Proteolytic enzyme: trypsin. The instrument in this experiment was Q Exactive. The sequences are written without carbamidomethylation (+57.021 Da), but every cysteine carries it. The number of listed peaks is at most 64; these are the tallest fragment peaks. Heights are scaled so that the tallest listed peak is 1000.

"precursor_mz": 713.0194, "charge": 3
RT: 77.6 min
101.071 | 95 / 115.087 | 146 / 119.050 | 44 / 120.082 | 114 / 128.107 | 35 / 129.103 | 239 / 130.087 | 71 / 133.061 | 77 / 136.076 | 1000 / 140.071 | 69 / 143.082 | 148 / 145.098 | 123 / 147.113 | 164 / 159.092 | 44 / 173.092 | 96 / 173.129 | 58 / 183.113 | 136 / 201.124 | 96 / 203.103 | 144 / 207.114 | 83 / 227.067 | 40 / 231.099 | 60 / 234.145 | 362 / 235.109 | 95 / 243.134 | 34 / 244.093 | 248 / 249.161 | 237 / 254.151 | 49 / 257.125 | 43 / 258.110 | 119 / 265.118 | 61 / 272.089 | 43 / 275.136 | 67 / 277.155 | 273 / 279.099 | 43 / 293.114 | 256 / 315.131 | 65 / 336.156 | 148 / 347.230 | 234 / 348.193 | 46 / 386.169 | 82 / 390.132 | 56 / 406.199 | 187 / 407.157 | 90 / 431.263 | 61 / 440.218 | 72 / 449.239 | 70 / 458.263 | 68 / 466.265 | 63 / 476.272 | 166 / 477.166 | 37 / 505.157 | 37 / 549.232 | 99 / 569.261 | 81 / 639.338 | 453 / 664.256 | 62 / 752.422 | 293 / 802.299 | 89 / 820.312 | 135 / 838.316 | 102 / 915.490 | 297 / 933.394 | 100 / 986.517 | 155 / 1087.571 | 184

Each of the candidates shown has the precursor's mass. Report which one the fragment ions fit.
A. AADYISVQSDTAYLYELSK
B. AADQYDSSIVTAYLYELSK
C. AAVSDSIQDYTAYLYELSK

B: AADQYDSSIVTAYLYELSK. How many b and y ions match? 11 for A, 15 for B and 10 for C.

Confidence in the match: 0.99
Ion assignments: {"imm(Y)": 136.076, "y(5)": 639.338, "y(2)": 234.145, "y(7)": 915.490, "y(6)": 752.422, "int YL": 277.155, "int YE": 293.114, "int DQ": 244.093, "y(1)-H2O": 129.103, "int YL-CO": 249.161, "y(3)": 347.230, "int LYE": 406.199, "y(9)": 1087.571, "y(4)": 476.272, "y(1)": 147.113, "y(8)": 986.517, "b(2)": 143.082, "int TAY": 336.156, "a(2)": 115.087, "int SI-H2O": 183.113, "b(8)-H2O": 820.312, "int TA-CO": 145.098, "b(3)": 258.110, "b(8)": 838.316, "b(9)-H2O": 933.394, "b(5)": 549.232, "int TA": 173.092, "int SI": 201.124, "int AY": 235.109, "imm(Q)": 101.071, "int DQY": 407.157, "int AY-CO": 207.114, "b(4)": 386.169, "int YLYE": 569.261, "int YLY": 440.218, "y(1)-NH3": 130.087, "y(7)-H2O(2+)": 449.239, "y(4)-H2O": 458.263, "int ADQ": 315.131, "b(6)": 664.256, "int YE-CO": 265.118, "int SI-CO": 173.129, "int AYL": 348.193, "int YD": 279.099, "int EL": 243.134}